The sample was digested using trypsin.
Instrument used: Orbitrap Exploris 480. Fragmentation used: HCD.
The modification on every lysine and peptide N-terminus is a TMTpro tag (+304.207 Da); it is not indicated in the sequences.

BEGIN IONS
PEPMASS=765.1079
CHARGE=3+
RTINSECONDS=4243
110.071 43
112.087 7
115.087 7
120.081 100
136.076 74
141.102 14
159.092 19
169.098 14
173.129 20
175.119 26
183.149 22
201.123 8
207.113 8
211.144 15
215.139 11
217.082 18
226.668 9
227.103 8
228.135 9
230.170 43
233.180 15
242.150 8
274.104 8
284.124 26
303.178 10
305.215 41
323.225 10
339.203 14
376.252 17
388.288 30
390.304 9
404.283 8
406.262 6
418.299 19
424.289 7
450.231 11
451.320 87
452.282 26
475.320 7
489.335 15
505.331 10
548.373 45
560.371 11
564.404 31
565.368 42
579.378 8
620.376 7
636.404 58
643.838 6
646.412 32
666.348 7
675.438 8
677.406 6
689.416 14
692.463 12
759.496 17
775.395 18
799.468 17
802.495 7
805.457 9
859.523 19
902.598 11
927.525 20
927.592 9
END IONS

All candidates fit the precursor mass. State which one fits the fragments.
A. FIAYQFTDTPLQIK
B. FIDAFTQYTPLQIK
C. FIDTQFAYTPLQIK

A = FIAYQFTDTPLQIK. b and y ions matched in the spectrum: 9 for A, 6 for B and 6 for C.

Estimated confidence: near certain, 99%
Peak labels: 451.32 (y1) | 564.40 (y2) | 692.46 (y3) | 902.60 (y5) | 452.28 (b1) | 565.37 (b2) | 636.40 (b3) | 799.47 (b4) | 927.53 (b5) | 675.44 (y3-NH3) | 424.29 (a1) | 339.20 (internal-PLQ) | 120.08 (immonium F) | 136.08 (immonium Y) | 305.22 (tag ion)